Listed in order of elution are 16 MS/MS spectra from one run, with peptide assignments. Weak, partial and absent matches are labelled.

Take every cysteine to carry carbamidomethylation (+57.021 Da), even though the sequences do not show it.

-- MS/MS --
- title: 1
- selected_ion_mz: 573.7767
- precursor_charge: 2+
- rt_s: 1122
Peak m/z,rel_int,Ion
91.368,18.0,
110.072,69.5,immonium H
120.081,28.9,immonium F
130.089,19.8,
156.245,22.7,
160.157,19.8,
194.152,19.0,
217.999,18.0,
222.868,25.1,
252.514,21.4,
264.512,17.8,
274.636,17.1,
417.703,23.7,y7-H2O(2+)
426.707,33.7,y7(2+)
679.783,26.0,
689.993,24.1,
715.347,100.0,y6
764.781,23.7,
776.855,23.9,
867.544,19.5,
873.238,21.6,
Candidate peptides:
* FFHSNPQNR	probable
Backbone bonds with an ion: 2 of 8
Observed mass: 1145.539 Da

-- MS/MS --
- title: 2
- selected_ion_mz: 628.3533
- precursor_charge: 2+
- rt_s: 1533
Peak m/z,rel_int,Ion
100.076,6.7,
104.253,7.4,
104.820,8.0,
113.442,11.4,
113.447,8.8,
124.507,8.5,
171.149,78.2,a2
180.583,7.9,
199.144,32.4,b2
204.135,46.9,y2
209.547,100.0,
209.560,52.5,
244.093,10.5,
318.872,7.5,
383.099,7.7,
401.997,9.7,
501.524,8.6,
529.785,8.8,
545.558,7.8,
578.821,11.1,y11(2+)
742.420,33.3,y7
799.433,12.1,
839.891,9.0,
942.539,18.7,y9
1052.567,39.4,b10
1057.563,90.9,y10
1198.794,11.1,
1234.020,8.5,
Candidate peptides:
* VVDSLGRPIDGK	probable
Backbone bonds with an ion: 5 of 11
Observed mass: 1254.692 Da

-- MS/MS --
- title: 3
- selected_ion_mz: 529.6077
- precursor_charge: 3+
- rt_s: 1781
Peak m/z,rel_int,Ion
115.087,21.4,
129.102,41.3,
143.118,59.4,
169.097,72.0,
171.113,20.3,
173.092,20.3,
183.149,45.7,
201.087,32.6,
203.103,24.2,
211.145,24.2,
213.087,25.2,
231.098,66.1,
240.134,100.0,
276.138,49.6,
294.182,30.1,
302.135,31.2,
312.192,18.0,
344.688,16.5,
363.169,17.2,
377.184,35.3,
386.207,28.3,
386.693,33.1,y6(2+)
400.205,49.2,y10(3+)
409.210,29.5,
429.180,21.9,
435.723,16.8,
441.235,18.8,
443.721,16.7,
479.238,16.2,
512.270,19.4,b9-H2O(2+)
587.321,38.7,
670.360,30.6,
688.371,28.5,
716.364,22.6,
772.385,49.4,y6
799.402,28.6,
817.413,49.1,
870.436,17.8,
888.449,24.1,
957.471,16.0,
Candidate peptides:
* LKM[Oxidation]EPVTPEELER	unlikely
Observed mass: 1585.801 Da

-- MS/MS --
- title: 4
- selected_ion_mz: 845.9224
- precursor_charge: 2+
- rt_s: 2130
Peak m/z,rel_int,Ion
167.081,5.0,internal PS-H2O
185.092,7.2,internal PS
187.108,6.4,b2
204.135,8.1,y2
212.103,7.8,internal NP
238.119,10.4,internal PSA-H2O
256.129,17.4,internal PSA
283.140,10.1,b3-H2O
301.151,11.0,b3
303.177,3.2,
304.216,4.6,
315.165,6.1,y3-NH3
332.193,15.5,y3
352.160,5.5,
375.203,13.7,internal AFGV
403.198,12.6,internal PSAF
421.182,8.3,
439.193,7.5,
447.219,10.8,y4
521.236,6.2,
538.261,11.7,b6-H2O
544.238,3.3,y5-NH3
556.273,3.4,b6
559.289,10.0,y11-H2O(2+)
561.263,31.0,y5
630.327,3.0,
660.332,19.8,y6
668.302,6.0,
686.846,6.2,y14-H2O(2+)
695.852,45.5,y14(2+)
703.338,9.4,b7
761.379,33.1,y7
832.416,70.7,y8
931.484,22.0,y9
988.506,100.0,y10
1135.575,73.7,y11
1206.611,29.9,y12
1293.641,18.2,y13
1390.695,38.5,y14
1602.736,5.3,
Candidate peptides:
* VSNPSAFGVATVNDQGK	confident
Backbone bonds with an ion: 14 of 16
Observed mass: 1689.830 Da

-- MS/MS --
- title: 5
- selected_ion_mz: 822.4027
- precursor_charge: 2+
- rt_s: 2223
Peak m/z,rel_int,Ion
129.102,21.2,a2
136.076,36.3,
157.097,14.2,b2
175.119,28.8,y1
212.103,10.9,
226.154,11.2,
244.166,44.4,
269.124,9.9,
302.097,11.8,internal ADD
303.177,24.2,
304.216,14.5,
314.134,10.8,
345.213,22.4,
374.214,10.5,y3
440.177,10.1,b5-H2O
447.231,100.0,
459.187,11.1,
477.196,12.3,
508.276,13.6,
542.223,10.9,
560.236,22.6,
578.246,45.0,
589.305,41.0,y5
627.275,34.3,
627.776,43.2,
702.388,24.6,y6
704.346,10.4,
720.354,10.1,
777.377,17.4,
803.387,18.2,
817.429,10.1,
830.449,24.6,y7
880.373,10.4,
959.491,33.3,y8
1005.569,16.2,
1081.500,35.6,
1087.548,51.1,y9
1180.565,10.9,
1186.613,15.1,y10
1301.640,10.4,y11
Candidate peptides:
* GVADDVQEQISQQAR	confident
Backbone bonds with an ion: 10 of 14
Observed mass: 1642.791 Da

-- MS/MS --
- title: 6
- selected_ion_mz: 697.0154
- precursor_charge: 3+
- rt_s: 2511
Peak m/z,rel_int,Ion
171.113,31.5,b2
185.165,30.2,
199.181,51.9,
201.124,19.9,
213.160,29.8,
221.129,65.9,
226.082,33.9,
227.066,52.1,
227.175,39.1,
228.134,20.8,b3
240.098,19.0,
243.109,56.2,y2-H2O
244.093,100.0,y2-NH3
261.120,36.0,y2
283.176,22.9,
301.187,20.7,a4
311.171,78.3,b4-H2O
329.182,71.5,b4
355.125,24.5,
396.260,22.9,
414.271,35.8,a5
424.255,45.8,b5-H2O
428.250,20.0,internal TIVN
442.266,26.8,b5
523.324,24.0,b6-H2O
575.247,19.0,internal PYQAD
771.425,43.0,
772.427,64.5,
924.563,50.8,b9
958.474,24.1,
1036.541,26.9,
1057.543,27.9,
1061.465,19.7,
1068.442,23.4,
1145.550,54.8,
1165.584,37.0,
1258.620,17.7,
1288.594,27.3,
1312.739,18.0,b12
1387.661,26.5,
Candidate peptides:
* LGGTIVNIRPYQADSNEQN	probable
Backbone bonds with an ion: 7 of 18
Observed mass: 2088.024 Da

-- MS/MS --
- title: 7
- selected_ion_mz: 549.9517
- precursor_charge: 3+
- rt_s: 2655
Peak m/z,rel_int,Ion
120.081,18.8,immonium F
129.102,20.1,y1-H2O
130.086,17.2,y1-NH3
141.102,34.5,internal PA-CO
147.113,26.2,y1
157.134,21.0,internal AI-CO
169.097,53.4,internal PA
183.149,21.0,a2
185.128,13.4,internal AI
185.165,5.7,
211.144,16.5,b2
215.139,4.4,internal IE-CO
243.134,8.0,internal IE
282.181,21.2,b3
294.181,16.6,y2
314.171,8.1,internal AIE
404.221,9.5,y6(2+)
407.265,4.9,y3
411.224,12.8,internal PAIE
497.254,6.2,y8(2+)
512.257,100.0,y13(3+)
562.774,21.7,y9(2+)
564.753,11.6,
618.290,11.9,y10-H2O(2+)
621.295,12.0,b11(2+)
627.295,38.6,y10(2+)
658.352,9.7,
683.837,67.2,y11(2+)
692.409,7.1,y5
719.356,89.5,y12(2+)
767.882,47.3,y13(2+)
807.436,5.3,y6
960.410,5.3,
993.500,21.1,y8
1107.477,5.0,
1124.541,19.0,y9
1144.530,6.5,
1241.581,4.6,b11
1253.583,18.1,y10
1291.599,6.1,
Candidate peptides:
* LPAIEMGEDRELFK	confident
Backbone bonds with an ion: 11 of 13
Observed mass: 1646.833 Da

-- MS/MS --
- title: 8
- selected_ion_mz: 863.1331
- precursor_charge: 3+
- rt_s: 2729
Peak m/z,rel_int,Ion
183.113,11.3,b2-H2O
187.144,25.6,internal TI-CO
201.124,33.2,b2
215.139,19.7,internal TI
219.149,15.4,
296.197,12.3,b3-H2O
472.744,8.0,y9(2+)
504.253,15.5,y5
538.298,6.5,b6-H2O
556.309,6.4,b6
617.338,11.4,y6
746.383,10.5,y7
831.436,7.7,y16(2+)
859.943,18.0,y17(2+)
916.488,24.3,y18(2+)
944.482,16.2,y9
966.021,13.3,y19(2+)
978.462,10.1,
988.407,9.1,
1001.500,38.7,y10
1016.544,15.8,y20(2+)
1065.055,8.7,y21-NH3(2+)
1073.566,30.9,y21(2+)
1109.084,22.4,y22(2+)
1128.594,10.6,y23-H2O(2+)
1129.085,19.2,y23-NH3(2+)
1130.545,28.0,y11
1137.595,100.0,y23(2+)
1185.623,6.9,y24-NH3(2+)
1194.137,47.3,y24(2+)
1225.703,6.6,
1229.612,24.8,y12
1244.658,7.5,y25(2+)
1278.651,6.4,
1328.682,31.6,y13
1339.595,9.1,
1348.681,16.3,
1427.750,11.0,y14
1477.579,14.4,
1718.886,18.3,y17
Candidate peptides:
* VTIGANTVIGPHVVVEGPTEIGTGNR	confident
Backbone bonds with an ion: 19 of 25
Observed mass: 2586.377 Da

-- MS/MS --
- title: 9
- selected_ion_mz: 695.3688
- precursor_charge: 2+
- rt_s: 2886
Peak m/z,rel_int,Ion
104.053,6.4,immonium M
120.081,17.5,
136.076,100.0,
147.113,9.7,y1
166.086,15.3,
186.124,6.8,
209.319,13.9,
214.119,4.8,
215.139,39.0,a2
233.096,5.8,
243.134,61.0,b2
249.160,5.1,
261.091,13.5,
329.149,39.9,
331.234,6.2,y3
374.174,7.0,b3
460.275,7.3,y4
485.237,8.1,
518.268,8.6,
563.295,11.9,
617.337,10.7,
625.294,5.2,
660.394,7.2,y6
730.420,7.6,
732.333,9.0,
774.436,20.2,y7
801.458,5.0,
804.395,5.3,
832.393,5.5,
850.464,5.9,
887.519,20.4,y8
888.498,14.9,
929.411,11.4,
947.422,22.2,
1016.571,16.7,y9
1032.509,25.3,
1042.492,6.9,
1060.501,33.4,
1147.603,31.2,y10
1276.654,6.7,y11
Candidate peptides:
* IEMELNSIEAIK	confident
Backbone bonds with an ion: 9 of 11
Observed mass: 1388.723 Da

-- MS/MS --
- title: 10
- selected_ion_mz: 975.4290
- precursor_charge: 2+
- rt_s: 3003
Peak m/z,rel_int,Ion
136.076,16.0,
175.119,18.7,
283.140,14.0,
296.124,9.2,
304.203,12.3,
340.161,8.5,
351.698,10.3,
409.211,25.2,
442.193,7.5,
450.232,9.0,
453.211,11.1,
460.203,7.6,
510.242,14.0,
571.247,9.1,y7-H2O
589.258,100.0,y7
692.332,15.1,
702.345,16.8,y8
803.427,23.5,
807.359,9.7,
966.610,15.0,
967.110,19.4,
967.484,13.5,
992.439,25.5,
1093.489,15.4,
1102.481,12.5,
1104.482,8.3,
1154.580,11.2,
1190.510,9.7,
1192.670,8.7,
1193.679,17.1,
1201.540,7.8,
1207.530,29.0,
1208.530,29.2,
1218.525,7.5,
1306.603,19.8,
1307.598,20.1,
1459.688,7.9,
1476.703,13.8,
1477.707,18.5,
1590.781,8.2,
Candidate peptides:
* VCLNDVNCCILPGQGSGS	possible
Observed mass: 1948.843 Da

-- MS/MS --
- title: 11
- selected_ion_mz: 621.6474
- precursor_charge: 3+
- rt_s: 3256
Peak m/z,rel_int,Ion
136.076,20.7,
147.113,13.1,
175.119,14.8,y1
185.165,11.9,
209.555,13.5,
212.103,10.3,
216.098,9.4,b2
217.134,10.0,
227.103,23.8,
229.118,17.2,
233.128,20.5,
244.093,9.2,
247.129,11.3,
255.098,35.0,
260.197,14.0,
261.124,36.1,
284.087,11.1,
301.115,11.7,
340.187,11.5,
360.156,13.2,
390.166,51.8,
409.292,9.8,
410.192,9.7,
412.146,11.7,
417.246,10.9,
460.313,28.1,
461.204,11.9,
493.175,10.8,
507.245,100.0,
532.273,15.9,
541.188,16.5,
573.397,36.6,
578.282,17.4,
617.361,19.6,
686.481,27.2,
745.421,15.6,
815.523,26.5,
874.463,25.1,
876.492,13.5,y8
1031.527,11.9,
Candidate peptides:
* NTVPFDPESPFVTSGLR	possible
Observed mass: 1861.920 Da

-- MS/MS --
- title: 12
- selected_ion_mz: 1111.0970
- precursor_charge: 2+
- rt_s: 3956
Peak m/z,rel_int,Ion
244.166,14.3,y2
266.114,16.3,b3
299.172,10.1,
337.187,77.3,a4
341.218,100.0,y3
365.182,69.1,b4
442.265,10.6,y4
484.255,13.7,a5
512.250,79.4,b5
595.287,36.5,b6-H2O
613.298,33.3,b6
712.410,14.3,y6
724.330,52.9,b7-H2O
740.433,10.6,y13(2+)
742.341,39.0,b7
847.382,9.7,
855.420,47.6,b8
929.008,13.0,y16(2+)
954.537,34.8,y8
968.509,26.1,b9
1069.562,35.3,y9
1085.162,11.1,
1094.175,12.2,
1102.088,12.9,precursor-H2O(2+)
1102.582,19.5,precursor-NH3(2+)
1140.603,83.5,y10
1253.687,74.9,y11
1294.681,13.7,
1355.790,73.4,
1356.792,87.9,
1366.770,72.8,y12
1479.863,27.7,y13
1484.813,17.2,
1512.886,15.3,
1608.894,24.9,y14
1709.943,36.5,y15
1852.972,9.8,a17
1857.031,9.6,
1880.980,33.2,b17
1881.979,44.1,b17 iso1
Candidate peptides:
* [Gln->pyro-Glu]-QGPVFTEILLADEINRTPPK	confident
Backbone bonds with an ion: 14 of 19
Observed mass: 2220.179 Da

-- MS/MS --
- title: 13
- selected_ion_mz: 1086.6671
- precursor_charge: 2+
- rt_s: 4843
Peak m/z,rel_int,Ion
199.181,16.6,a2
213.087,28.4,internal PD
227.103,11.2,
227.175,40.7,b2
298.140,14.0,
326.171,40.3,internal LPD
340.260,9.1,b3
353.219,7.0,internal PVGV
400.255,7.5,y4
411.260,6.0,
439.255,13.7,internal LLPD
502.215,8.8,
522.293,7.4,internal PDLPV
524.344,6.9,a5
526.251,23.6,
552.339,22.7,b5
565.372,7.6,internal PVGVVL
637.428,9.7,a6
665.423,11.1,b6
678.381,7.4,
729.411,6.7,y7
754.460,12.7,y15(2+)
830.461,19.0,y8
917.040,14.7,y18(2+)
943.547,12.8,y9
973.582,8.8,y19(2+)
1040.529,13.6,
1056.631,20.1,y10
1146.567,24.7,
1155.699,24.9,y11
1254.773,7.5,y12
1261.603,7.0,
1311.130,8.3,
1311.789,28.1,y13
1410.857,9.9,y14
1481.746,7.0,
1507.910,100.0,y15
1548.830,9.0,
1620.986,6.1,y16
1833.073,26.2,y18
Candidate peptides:
* LLLPDLPVGVVLITSELGPVK	confident
Backbone bonds with an ion: 13 of 20
Observed mass: 2171.320 Da

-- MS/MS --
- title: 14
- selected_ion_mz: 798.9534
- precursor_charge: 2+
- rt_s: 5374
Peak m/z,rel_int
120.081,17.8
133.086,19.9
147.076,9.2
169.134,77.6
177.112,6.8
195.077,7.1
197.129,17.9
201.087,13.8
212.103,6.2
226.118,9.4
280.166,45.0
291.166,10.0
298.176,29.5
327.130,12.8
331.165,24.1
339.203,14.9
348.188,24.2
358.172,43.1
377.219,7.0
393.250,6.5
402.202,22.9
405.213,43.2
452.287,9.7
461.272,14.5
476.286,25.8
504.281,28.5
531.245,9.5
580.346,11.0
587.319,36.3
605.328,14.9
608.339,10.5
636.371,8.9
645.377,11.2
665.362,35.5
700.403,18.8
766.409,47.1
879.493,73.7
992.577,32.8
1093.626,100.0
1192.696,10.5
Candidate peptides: no peptide assigned
Observed mass: 1595.892 Da

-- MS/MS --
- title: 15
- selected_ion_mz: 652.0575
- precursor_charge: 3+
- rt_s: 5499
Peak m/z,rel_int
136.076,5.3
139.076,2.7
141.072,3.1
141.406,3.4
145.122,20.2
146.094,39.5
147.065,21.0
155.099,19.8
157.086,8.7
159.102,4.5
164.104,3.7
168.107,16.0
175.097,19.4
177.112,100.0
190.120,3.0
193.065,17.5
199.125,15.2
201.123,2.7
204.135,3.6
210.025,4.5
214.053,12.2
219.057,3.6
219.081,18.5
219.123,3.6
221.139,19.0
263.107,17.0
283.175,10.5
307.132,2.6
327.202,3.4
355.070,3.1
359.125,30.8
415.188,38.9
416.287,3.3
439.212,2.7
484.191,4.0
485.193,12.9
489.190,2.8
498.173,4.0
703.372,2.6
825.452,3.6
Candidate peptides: unknown
Observed mass: 1953.151 Da

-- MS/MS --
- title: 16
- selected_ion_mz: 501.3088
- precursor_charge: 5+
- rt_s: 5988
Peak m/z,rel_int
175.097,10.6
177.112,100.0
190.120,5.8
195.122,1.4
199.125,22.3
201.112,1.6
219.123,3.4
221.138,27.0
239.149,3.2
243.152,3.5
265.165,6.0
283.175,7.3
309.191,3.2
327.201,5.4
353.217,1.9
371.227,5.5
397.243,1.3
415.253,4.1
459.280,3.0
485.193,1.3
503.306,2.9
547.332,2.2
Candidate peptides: unassigned
Observed mass: 2501.508 Da

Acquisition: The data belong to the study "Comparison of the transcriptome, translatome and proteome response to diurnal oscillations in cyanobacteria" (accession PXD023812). organism=Synechocystis sp. PCC 6803 substr. GT-I. Cleaved with trypsin. MS2 spectra: HCD, acquired on Q Exactive HF.